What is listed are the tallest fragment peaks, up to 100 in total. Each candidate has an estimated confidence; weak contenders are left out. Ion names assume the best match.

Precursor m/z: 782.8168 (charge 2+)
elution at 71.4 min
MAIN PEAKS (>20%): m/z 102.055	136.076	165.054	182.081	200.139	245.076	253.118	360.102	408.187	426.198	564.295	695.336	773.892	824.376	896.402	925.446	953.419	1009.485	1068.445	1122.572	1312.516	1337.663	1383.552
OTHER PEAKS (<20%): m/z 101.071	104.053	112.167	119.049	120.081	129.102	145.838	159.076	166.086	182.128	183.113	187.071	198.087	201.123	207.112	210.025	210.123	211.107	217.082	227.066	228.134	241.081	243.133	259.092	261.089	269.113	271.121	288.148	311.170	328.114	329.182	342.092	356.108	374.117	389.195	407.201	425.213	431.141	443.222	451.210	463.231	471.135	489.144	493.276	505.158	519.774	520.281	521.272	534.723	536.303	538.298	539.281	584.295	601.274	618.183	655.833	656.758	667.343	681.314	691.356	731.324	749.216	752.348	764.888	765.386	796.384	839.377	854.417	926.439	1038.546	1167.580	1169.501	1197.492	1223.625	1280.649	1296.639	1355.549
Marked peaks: 182.081 (y1) | 1312.516 (b10) | 136.076 (immonium Y) | 695.336 (b5) | 1068.445 (b8) | 824.376 (b6) | 953.419 (b7) | 564.295 (b4) | 253.118 (y2) | 1383.552 (b11) | 360.102 (internal-DED) | 102.055 (immonium E) | 1197.492 (b9) | 288.148 (b2) | 356.108 (internal-EED-H2O) | 104.053 (immonium M) | 271.121 (b2-NH3) | 667.343 (a5) | 534.723 (b8^2) | 796.384 (a6) | 1169.501 (a9) | 489.144 (internal-EDED) | 342.092 (internal-DED-H2O) | 536.303 (a4) | 374.117 (internal-EED) | 1355.549 (a11) | 451.210 (b3) | 431.141 (internal-DEDA) | 656.758 (b10^2) | 505.158 (internal-MEED)
Assignment: MRYLMEEDEDAY
Confidence in the match: near certain, 99%
PTMs: none | Theoretical neutral mass: 1563.6221 Da | Cleavages seen: 10 of 11 | Species: Homo sapiens
Probably co-isolated: QVGGTIIGSARC(+57.02)QAF, charge 2, m/z 782.90; its peaks: 166.086 (y1) | 228.134 (b2) | 443.222 (b5) | 681.314 (y5) | 752.348 (y6) | 839.377 (y7) | 896.402 (y8) | 1009.485 (y9) | 1122.572 (y10) | 1223.625 (y11) | 1337.663 (y13)

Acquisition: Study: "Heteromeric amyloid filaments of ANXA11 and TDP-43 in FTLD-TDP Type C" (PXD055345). In terms of species, the sample is from Homo sapiens. The sample: material: prefrontal cortex, sarkosyl-insoluble filament extract; clinical group: FTLD-TDP type C; extract: sarkosyl-insoluble, chymotrypsin digest; fraction: 1. Proteins were digested with chymotrypsin. The peptide ions were fragmented by HCD; the mass spectrometer was Q Exactive Plus.